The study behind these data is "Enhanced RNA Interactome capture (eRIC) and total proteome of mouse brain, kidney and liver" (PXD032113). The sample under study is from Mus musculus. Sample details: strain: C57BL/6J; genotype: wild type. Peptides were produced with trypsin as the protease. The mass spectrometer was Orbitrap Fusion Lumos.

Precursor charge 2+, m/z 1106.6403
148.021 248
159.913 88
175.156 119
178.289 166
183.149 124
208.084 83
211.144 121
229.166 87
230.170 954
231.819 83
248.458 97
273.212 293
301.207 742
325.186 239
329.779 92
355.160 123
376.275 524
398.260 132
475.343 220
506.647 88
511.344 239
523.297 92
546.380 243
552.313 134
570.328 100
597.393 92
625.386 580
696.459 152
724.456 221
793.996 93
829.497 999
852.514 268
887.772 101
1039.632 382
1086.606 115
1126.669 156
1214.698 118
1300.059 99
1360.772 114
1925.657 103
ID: (tmt)-APLNVQFSSPLPGEAVK(tmt)
Probability correct: 0.99
Precursor mass error: -0.4 ppm
Intensity explained: 79%
Bond coverage: 12 of 16
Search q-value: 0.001
From protein: Filamin-B (Flnb, Q80X90)
Position in protein: 878-894
Neutral mass: 2211.266 Da
Ions assigned: y1 at 376.28, y2 at 475.34, y3 at 546.38, y6 at 829.50, y8 at 1039.63, y9 at 1126.67, y11 at 1360.77, b1 at 301.21, b2 at 398.26, b3 at 511.34, b4 at 625.39, b5 at 724.46, b6 at 852.51, b8 at 1086.61, a1 at 273.21, a4 at 597.39, a5 at 696.46, internal-PL-CO at 183.15, internal-PL at 211.14, internal-PLN at 325.19, internal-PGEA at 355.16, internal-PLNVQ at 552.31, whole tag at 230.17